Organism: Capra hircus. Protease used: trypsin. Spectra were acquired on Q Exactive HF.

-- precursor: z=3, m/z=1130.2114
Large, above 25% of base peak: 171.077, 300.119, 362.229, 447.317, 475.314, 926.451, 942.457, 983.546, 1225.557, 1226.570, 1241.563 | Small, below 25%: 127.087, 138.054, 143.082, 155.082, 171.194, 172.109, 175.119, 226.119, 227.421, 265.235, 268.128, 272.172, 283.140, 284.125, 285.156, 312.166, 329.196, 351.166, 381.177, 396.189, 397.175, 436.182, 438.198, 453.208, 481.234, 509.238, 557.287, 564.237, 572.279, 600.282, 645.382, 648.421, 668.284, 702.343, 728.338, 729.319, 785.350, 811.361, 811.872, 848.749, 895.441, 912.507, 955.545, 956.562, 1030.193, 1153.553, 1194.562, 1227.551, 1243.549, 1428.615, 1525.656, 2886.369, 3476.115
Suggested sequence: (itraq8)-GLP(ox)GP(ox)PGAP(ox)GPQGFQGPP(ox)GEP(ox)GEPGASGPMGPR (less likely, 20%); (itraq8)-GLP(ox)GPP(ox)GAP(ox)GPQGFQGP(ox)PGEP(ox)GEPGASGPMGPR (less likely, 15%)
The fragments leave the site open.
Ion assignments, assuming the first: 475.31 (b2+), 362.23 (b1+), 447.32 (a2+), 983.55 (b8+), 926.45 (y10+), 1226.57 (y13+ iso1), 1225.56 (y13+), 300.12 (int P(ox)GE), 171.08 (int P(ox)G), 127.09 (int PG-CO), 155.08 (int PG), 645.38 (b4+), 396.19 (int P(ox)GPQ), 811.36 (y17++), 955.55 (a8+), 226.12 (int PQ), 509.24 (int P(ox)GP(ox)PGA), 438.20 (int P(ox)GP(ox)PG), 381.18 (int P(ox)GP(ox)P), 284.13 (int P(ox)GP(ox)), 268.13 (int GP(ox)P), 912.51 (b7+), 557.29 (y5+), 283.14 (int GPQ), 143.08 (int P(ox)G-CO), 272.17 (y2+), 453.21 (int P(ox)GPQG), 329.20 (y3+), 312.17 (y3-NH3+), 175.12 (y1+)